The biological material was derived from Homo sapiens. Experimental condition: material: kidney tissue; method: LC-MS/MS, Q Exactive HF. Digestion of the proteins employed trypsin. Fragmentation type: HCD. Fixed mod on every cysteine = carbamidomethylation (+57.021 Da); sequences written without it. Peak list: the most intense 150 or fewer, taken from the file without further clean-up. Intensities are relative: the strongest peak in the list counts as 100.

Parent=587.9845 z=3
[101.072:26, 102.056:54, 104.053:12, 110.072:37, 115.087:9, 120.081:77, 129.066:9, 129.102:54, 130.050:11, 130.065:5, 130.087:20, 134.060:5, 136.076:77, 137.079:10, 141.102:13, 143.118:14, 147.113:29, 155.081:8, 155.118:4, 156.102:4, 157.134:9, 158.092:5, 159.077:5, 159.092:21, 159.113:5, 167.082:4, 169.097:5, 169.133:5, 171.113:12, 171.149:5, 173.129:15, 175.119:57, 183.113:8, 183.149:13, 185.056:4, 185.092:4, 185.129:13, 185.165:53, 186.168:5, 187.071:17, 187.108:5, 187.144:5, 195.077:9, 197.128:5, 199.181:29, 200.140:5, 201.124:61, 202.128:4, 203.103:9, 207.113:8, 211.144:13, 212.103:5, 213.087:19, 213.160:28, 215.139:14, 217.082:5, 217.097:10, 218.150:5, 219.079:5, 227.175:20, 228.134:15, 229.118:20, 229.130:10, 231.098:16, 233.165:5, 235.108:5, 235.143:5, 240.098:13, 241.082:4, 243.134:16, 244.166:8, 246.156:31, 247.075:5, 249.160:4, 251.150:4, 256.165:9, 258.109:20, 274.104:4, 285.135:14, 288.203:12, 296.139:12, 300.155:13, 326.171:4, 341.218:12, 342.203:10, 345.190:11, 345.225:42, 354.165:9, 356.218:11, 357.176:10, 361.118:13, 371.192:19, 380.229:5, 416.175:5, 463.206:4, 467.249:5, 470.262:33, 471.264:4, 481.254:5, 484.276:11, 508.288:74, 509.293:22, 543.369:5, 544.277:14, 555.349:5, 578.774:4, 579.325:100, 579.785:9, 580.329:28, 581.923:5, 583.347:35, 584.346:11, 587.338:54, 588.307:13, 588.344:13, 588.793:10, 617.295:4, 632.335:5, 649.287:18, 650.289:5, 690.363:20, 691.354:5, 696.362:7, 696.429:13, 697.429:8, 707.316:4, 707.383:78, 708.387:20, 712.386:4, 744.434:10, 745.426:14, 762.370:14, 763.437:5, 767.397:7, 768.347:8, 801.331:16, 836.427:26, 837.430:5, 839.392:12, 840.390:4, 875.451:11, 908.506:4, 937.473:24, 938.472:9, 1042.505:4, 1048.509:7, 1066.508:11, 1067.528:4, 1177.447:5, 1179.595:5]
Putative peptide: IVQELLETEQAYVAR - confident
Modified residues: none
Formula: C78H128N20O26
Matched intensity: 44%
Bond coverage: 13 of 14
Protein match: FYVE, RhoGEF and PH domain-containing protein 2 (FGD2, Q7Z6J4)
Organism: Homo sapiens
Observed mass: 1760.932 Da
Fragment ions:
101.072	Q immonium
102.056	E immonium
136.076	Y immonium
137.079	Y immonium isotope
158.092	y1-NH3+
175.119	y1+
185.165	a2+
186.168	a2+ isotope
213.160	b2+
229.130	y2-NH3+
246.156	y2+
341.218	b3+
345.225	y3+
356.218	internal ELL
357.176	internal VQE
371.192	internal QEL
470.262	b4+
471.264	b4+ isotope
484.276	internal QELL
508.288	y4+
509.293	y4+ isotope
555.349	a5+
579.325	y5+
580.329	y5+ isotope
583.347	b5+
584.346	b5+ isotope
690.363	y6-NH3+
696.429	b6+
697.429	b6+ isotope
707.383	y6+
708.387	y6+ isotope
836.427	y7+
837.430	y7+ isotope
908.506	b8-H2O+
937.473	y8+
938.472	y8+ isotope
1048.509	y9-H2O+
1066.508	y9+
1179.595	y10+